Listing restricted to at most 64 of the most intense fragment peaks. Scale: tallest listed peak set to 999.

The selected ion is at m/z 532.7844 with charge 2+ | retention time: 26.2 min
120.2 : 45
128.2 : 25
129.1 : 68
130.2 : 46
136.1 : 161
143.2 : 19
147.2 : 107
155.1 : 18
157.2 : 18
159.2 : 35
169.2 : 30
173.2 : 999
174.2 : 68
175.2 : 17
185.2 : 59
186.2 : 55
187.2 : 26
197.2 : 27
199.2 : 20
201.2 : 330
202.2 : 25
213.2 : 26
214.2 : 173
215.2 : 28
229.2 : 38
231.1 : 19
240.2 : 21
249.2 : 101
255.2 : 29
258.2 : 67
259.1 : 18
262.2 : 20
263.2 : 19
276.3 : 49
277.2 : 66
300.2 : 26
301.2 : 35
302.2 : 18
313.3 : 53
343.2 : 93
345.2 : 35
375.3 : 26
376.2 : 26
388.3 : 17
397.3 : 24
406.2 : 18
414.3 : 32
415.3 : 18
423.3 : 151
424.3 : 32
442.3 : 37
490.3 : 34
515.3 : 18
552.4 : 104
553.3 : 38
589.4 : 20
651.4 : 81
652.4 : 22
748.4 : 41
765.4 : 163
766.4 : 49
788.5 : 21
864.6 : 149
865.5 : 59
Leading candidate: SLVNVEFEK
Match confidence: 0.99
Other contenders: nothing close
PTMs: none; Chemical formula: C48H77N11O16; Calculated mass: 1063.5550 Da; Explained intensity: 61%; Bond coverage: 7 of 8; From protein: Apolipophorins (LOC408961, A0A7M7SQ18)
Ions assigned: a2 (173.2); b2 (201.2); y6 (765.4); y3 (423.3); y7 (864.6); y1 (147.2); y4 (552.4); y5 (651.4); y1-H2O (129.1); y2-H2O (258.2); y7 isotope (865.5); y2 (276.3); y6 isotope (766.4); imm. F (120.2); y6-NH3 (748.4); y4 isotope (553.3); b4 (414.3); y3 isotope (424.3); b3 (300.2); b4-NH3 (397.3); y5 isotope (652.4)

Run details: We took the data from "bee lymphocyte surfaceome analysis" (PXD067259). The biological source of the sample is Apis mellifera. Protein cleavage by trypsin. Precursors were fragmented using HCD; instrument: Orbitrap Exploris 240. The fragment scans are low resolution (about ±0.5 m/z).